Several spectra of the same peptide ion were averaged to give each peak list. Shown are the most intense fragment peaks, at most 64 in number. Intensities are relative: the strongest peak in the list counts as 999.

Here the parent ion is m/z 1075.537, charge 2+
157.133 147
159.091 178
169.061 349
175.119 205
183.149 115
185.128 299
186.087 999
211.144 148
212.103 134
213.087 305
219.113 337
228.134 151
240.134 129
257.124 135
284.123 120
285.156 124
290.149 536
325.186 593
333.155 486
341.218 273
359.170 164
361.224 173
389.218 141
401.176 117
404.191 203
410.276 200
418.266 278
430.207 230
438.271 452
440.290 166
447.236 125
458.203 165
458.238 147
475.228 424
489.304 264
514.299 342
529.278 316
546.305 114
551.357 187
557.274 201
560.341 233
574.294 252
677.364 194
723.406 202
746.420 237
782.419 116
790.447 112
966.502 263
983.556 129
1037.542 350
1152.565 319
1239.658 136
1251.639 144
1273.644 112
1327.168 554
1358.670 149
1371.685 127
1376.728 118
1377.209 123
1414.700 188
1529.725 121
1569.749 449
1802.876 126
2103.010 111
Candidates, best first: {"LAAPDLPDYC[+57.0215]MLLYPELR": "90%"}
Molecular formula: C98H152N22O28S2
Share of listed intensity explained: 12%
Bonds covered: 6 of 17
Species: Escherichia coli
Residues whose order the peaks leave open: L1-A2, A3-L6, P7-L12, P15-L17
Marked peaks: y12 1569.749; y4 514.299; b2 185.128; y1 175.119; y5 677.364; a2 157.133; y6 790.447

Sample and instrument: In terms of species, the sample is from Escherichia coli. Fragmentation used: HCD.